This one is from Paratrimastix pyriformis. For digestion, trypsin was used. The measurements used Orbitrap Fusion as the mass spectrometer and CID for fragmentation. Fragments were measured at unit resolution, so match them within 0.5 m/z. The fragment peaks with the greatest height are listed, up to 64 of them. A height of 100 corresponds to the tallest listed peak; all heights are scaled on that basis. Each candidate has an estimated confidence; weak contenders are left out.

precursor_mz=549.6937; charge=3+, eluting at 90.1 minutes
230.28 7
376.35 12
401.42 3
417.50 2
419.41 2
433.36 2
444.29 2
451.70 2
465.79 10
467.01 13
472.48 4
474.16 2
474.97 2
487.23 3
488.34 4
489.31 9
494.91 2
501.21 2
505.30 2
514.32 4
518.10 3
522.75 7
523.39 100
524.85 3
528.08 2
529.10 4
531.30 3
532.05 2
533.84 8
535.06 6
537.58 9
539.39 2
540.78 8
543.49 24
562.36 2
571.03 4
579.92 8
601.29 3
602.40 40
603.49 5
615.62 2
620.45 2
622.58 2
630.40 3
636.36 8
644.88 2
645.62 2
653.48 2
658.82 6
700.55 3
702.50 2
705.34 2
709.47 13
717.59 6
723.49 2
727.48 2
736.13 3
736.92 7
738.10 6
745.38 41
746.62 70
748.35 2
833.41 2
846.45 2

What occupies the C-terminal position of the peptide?
The residue is lysine (K).

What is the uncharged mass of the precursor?
Subtract 1.00728 from the m/z and multiply the result by 3: 1646.059 Da.

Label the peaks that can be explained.
376.35 [y1], 489.31 [y2], 717.59 [y4], 444.29 [b2], 465.79 [b4 2+], 523.39 [b5 2+], 579.92 [b6 2+], 636.36 [b7 2+], 602.40 [y3 or y6 2+]

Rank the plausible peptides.
1. [+229.1629]-TLK[+229.1629]EDLLK[+229.1629] (99%)

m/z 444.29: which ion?
The ion at m/z 444.29 is b2, corresponding to the first 2 residues (TL), charge 1+.

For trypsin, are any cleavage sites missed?
Number missed: 1, directly after K3.